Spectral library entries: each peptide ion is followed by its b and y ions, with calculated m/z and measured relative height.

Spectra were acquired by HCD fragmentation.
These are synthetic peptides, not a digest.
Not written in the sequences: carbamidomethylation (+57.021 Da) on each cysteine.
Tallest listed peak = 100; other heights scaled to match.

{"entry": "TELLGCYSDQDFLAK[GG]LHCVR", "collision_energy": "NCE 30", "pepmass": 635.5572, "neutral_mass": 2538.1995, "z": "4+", "msms": [[175.119,12,"y1+"],[231.098,100,"b2+"],[274.187,7,"y2+"],[286.142,2,"y4++"],[342.684,2,"y5++"],[344.182,49,"b3+"],[370.878,1,"y8+++"],[419.901,2,"y9+++"],[434.218,23,"y3+"],[457.266,10,"b4+"],[463.753,12,"y6++"],[499.272,36,"y7++"],[514.287,5,"b5+"],[539.272,2,"y12+++"],[555.814,35,"y8++"],[571.277,37,"y4+"],[622.637,5,"y14+++"],[629.348,39,"y9++"],[674.318,16,"b6+"],[675.980,9,"y15+++"],[684.361,27,"y5+"],[686.861,50,"y10++"],[694.988,4,"y16+++"],[732.682,7,"y17+++"],[750.891,26,"y11++"],[770.377,4,"y18+++"],[808.404,41,"y12++"],[837.381,5,"b7+"],[851.920,62,"y13++"],[926.499,16,"y6+"],[933.452,45,"y14++"],[997.536,19,"y7+"],[1013.467,6,"y15++"],[1041.978,33,"y16++"],[1098.520,4,"y17++"],[1110.620,6,"y8+"],[1257.688,2,"y9+"],[1372.715,2,"y10+"]]}

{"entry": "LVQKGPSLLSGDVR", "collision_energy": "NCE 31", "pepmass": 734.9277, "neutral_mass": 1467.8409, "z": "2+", "msms": [[175.119,8,"y1+"],[213.160,21,"b2+"],[274.187,100,"y2+"],[341.218,27,"b3+"],[389.214,1,"y3+"],[446.236,3,"y4+"],[469.313,6,"b4+"],[472.264,2,"y9++"],[526.335,15,"b5+"],[533.268,10,"y5+"],[564.822,25,"y11++"],[628.852,19,"y12++"],[646.352,12,"y6+"],[678.386,7,"y13++"],[759.436,4,"y7+"],[823.504,2,"b8+"],[846.468,3,"y8+"],[936.588,1,"b9+"],[943.521,43,"y9+"],[1000.542,100,"y10+"],[1128.637,22,"y11+"],[1195.668,10,"b12+"],[1256.696,7,"y12+"]]}

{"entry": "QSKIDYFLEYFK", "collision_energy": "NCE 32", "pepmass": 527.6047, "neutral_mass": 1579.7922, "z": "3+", "msms": [[147.113,34,"y1+"],[216.098,2,"b2+"],[286.656,2,"b5++"],[294.181,60,"y2+"],[344.193,2,"b3+"],[350.189,9,"y5++"],[368.187,3,"b6++"],[423.723,3,"y6++"],[441.721,1,"b7++"],[457.245,56,"y3+"],[572.304,7,"b5+"],[586.287,75,"y4+"],[683.358,3,"y10++"],[699.371,100,"y5+"],[726.874,2,"y11++"],[735.367,14,"b6+"],[846.440,29,"y6+"],[882.436,6,"b7+"],[1009.503,7,"y7+"],[1124.530,7,"y8+"],[1237.614,3,"y9+"]]}

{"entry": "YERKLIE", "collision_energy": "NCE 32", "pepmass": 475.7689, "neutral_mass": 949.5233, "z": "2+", "msms": [[148.060,51,"y1+"],[261.145,34,"y2+"],[293.113,5,"b2+"],[329.716,6,"y5++"],[345.700,47,"b5++"],[394.237,5,"y6++"],[402.242,62,"b6++"],[449.214,10,"b3+"],[502.324,5,"y4+"],[577.309,46,"b4+"],[658.425,17,"y5+"],[690.393,100,"b5+"],[787.467,22,"y6+"],[803.477,27,"b6+"]]}

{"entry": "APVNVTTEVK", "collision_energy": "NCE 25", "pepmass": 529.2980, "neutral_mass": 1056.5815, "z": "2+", "msms": [[147.113,10,"y1+"],[169.097,28,"b2+"],[246.181,22,"y2+"],[268.166,14,"b3+"],[375.224,1,"y3+"],[382.208,5,"b4+"],[445.253,5,"y8++"],[476.271,4,"y4+"],[481.277,7,"b5+"],[493.779,100,"y9++"],[577.319,15,"y5+"],[676.388,7,"y6+"],[790.430,21,"y7+"],[812.415,4,"b8+"],[889.499,15,"y8+"],[911.483,2,"b9+"],[986.552,2,"y9+"]]}

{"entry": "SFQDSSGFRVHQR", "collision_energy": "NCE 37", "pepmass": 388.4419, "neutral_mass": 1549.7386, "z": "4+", "msms": [[175.119,100,"y1+"],[220.622,10,"y3++"],[270.156,4,"y4++"],[303.178,37,"y2+"],[329.514,4,"y8+++"],[348.207,10,"y5++"],[421.741,22,"y6++"],[440.236,41,"y3+"],[450.252,78,"y7++"],[493.768,74,"y8++"],[537.284,59,"y9++"],[539.305,34,"y4+"],[594.797,20,"y10++"]]}

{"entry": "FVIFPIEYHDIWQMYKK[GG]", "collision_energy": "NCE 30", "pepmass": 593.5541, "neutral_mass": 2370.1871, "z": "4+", "msms": [[247.144,77,"b2+"],[261.156,25,"y1+"],[271.143,3,"y5+++"],[276.661,2,"y3++"],[342.181,2,"y4++"],[360.228,25,"b3+"],[389.251,22,"y2+"],[406.210,6,"y5++"],[499.250,4,"y6++"],[507.297,9,"b4+"],[552.314,41,"y3+"],[555.792,2,"y7++"],[604.349,2,"b5+"],[622.307,52,"y13+++"],[631.316,2,"b10++"],[671.329,10,"y14+++"],[681.835,7,"y9++"],[683.354,52,"y4+"],[763.366,8,"y10++"],[811.413,22,"y5+"],[827.888,21,"y11++"],[884.430,19,"y12++"],[932.956,100,"y13++"],[997.492,18,"y6+"],[1006.490,13,"y14++"],[1110.576,5,"y7+"],[1225.603,5,"y8+"],[1362.662,3,"y9+"]]}

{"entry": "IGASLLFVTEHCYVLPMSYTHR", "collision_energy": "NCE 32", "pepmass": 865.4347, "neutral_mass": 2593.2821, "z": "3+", "msms": [[171.113,34,"b2+"],[175.119,18,"y1+"],[242.150,9,"b3+"],[312.178,5,"y2+"],[329.182,16,"b4+"],[413.226,4,"y3+"],[442.266,15,"b5+"],[446.211,14,"y7++"],[555.350,2,"b6+"],[576.289,5,"y4+"],[663.321,15,"y5+"],[664.837,3,"b12++"],[782.363,9,"y12++"],[794.361,6,"y6+"],[846.885,2,"y13++"],[891.414,100,"y7+"],[897.409,6,"y14++"],[946.943,7,"y15++"],[1004.498,36,"y8+"],[1020.477,19,"y16++"],[1077.019,19,"y17++"],[1103.567,22,"y9+"],[1133.561,4,"y18++"],[1177.077,7,"y19++"],[1212.596,5,"y20++"],[1241.106,9,"y21++"],[1266.630,16,"y10+"],[1328.667,2,"b12+"],[1426.661,15,"y11+"],[1491.730,2,"b13+"],[1563.719,9,"y12+"],[1692.762,3,"y13+"]]}